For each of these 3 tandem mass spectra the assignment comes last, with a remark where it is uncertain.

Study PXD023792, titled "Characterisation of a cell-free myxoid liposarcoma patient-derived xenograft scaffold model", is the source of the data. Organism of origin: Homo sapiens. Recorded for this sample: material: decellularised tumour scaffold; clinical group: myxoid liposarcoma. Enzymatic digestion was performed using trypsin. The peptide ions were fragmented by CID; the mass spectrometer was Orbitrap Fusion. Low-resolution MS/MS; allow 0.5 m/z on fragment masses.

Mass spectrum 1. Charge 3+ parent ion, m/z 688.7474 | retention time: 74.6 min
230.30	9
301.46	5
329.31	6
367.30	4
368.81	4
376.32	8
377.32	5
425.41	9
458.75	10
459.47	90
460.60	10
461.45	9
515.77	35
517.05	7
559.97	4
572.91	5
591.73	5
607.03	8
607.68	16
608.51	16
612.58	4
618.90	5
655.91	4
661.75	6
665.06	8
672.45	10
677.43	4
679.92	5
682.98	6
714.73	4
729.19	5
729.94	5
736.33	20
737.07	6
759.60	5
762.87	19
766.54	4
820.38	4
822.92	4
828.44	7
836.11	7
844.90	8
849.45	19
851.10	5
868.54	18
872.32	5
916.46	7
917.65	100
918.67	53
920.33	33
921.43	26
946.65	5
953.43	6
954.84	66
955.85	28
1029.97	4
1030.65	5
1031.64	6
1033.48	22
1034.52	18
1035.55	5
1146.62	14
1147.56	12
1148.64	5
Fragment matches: 329.31 -> b1; 367.30 -> y2²⁺; 376.32 -> y1; 425.41 -> b5²⁺; 459.47 -> y4²⁺; 515.77 -> y5²⁺; 607.68 -> y7²⁺; 729.19 -> y9²⁺; 736.33 -> b4; 844.90 -> b11²⁺; 849.45 -> b5; 917.65 -> y4; 918.67 -> y4 isotope; 920.33 -> b6; 1030.65 -> y5; 1033.48 -> b7; 1034.52 -> b7 isotope; 1146.62 -> b8; 1147.56 -> b8 isotope
Suggested sequence: (+229.16)-VC(+45.99)EEIAIIPSK(+229.16)K(+229.16) via the M+1 peak (0.99)
Source protein: Small ribosomal subunit protein eS17 (RPS17, P08708)
Measured neutral mass: 2063.220 Da (M+1 peak)

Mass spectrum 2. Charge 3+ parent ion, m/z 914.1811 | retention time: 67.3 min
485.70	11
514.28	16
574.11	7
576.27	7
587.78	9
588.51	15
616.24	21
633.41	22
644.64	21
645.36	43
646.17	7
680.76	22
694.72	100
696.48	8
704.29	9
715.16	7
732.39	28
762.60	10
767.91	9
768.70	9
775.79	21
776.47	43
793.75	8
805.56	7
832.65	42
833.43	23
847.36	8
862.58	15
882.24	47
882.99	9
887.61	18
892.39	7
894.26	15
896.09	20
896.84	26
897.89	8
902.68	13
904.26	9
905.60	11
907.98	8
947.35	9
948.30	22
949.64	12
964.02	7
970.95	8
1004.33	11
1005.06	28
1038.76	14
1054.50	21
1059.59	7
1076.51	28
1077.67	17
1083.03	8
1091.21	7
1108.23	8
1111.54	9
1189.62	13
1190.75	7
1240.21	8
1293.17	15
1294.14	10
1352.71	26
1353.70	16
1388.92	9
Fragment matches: 514.28 -> b6²⁺; 576.27 -> y6; 587.78 -> b7²⁺; 633.41 -> y7; 645.36 -> b9²⁺; 694.72 -> b10²⁺; 732.39 -> y8; 832.65 -> b12²⁺; 847.36 -> y9; 887.61 -> b13-H2O²⁺; 896.84 -> b13²⁺; 907.98 -> p-H2O³⁺; 947.35 -> b14²⁺; 1005.06 -> b15²⁺; 1059.59 -> y11-NH3; 1076.51 -> y11; 1077.67 -> y11 isotope; 1189.62 -> y12; 1190.75 -> y12 isotope; 1352.71 -> y13; 1353.70 -> y13 isotope
Suggested sequence: (+229.16)-K(+229.16)AAQLGFGGVYIQTDVGGSGLSR via the M+1 peak (0.80) / (+229.16)-K(+229.16)AAQ(+0.98)LGFGGVYIQTDVGGSGLSR (0.15)
Source protein: Isobutyryl-CoA dehydrogenase, mitochondrial (ACAD8, Q9UKU7)
Measured neutral mass: 2739.521 Da (M+1 peak)

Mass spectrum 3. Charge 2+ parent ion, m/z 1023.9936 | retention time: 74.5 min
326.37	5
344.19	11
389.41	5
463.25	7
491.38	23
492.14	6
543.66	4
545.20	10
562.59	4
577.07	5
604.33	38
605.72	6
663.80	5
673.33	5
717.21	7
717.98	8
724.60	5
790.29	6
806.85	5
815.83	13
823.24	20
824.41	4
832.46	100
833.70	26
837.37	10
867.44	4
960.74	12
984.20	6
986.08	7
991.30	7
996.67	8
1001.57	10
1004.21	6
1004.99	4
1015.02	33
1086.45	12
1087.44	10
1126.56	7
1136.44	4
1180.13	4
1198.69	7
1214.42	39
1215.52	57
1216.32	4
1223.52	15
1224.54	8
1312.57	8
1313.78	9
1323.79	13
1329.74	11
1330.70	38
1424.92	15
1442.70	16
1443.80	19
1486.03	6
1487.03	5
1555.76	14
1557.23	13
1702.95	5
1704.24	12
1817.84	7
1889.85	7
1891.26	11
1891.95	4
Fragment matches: 344.19 -> b1; 463.25 -> a2; 491.38 -> b2; 543.66 -> y9²⁺; 604.33 -> b3; 823.24 -> y7; 824.41 -> y7 isotope; 832.46 -> b5; 960.74 -> b6; 1086.45 -> y9; 1214.42 -> y10; 1223.52 -> b8; 1224.54 -> b8 isotope; 1312.57 -> y11-NH3; 1329.74 -> y11; 1442.70 -> y12; 1555.76 -> y13; 1702.95 -> y14
Suggested sequence: (+229.16)-NFILDQC(+45.99)NVYNSGQR via the M+1 peak (0.98)
Source protein: Heterogeneous nuclear ribonucleoprotein U-like protein 2 (HNRNPUL2, Q1KMD3)
Measured neutral mass: 2045.973 Da (M+1 peak)